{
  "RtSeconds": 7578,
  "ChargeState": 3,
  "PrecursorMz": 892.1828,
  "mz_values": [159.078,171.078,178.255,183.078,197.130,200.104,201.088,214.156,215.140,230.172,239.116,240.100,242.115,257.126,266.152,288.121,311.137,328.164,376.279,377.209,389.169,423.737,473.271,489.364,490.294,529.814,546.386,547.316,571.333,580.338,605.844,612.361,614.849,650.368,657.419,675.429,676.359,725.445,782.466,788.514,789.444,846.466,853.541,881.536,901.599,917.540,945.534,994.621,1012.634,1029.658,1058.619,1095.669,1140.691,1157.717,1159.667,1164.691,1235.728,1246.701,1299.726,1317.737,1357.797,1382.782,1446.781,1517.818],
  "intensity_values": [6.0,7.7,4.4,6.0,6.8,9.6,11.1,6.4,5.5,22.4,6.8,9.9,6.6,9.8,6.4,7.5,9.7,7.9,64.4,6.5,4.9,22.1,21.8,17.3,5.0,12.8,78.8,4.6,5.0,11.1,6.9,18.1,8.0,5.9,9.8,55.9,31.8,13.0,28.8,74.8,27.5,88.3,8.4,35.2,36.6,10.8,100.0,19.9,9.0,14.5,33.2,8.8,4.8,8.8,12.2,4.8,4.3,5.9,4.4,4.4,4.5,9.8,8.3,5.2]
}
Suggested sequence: (+229.16)-M(+15.99)LGEIGVLTSAEAQQIIEGLK(+229.16)
Posterior probability: 99%
Competing matches: n/a
Modifications: a TMT 6/10/11-plex tag on the N-terminus, oxidation on M1 and a TMT 6/10/11-plex tag on K21
Chemical formula: C112[13C]8H206N26[15N]2O37S
Theoretical neutral mass: 2673.5028 Da
Explained intensity: 85%
Backbone bonds with an ion: 20 of 20
Order not shown by the fragments: none
Ion assignments:
- 159.078: internal SA
- 183.078: internal AE-H2O
- 197.130: internal LT-H2O
- 200.104: internal AQ
- 201.088: internal AE
- 215.140: internal LT
- 230.172: tag ion
- 257.126: internal QQ
- 288.121: internal SAE
- 328.164: internal AQQ
- 376.279: y1
- 377.209: b1
- 389.169: internal TSAE
- 489.364: y2
- 490.294: b2
- 546.386: y3
- 547.316: b3
- 612.361: b4-CH4SO
- 657.419: y4-H2O
- 675.429: y4
- 676.359: b4
- 725.445: b5-CH4SO
- 782.466: b6-CH4SO
- 788.514: y5
- 789.444: b5
- 846.466: b6
- 881.536: b7-CH4SO
- 901.599: y6
- 917.540: a7
- 945.534: b7
- 994.621: b8-CH4SO
- 1012.634: y7-NH3
- 1029.658: y7
- 1058.619: b8
- 1095.669: b9-CH4SO
- 1140.691: y8-NH3
- 1157.717: y8
- 1159.667: b9
- 1246.701: b10
- 1299.726: b11-H2O
- 1317.737: b11
- 1357.797: y10
- 1382.782: b12-CH4SO
- 1446.781: b12
- 1517.818: b13

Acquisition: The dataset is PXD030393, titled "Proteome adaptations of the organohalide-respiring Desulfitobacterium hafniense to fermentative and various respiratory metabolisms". The biological material was derived from Desulfitobacterium hafniense DCB-2. The sample: strain: DCB-2; material: cells; extract: OFF-Gel peptide fraction; fraction: 01. The digest was prepared with trypsin. Data were collected with HCD fragmentation on Orbitrap Fusion Lumos.